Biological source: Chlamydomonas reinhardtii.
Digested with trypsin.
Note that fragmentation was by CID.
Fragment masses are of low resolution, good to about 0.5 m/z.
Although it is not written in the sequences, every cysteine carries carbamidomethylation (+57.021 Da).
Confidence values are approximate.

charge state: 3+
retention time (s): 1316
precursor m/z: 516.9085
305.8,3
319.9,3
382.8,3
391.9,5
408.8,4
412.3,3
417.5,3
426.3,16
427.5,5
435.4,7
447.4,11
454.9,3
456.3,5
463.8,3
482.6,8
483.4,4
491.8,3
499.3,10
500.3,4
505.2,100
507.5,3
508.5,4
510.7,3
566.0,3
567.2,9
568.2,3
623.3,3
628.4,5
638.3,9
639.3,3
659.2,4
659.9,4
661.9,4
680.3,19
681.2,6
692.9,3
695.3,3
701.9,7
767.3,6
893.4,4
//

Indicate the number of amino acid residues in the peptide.
The peptide is 16 residues long.

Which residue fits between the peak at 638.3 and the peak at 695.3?
Peak-to-peak difference 57.0; matches glycine (G), residue mass 57.0.

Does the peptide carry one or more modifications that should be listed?
None.

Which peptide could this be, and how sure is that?
AHMAGVAGSSGEEAFK
Reliability: 0.99

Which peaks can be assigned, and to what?
391.9 b9++
426.3 b10-H2O++
435.4 b10++
447.4 y9-H2O++
456.3 y9++
463.8 b11++
491.8 y10++
567.2 b6
568.2 b6 13C
623.3 y5
628.4 b14++
638.3 b7
639.3 b7 13C
680.3 y6
681.2 y6 13C
695.3 b8
701.9 b15++
767.3 y7

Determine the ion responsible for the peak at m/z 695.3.
The peak at m/z 695.3 comes from b8, that is, the first 8 residues (AHMAGVAG), charge 1+.

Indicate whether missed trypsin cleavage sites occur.
The peptide contains none.